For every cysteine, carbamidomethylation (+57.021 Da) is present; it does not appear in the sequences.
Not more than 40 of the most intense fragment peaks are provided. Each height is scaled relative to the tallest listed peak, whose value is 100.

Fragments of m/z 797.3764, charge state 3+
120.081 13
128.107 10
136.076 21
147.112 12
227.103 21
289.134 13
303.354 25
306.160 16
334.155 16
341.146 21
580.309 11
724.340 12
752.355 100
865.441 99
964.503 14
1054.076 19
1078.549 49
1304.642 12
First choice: WFINYNTM(ox)PENVLGDYELR
Estimated confidence: 0.90
PTMs: oxidation on M8
Formula: C109H156N26O33S
Calculated monoisotopic mass: 2389.1049 Da
Precursor mass error: +1.0 ppm
Explained intensity: 84%
Protein match: Small ribosomal subunit protein uS3 (rpsC, B9L6M7)
Residues: 22-40
Observed mass: 2389.107 Da
Residues whose order the peaks leave open: W1-F2, I3-Y5, N6-M8, P9-E10, G14-D15, Y16-R19
Ions assigned: 120.08 immonium F, 136.08 immonium Y, 227.10 int. PE, 306.16 a2, 334.16 b2, 341.15 int. PEN, 580.31 y4, 724.34 b5, 752.36 y6, 865.44 y7, 964.50 y8, 1078.55 y9, 1304.64 y11

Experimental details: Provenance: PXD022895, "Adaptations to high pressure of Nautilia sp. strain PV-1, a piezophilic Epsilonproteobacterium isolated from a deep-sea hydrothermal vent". The origin of the sample is Nautilia sp. PV-1. Recorded for this sample: strain: PV-1; material: cells; genome: NZ_CP026530. Protease: trypsin. The measurements were made on Q Exactive HF.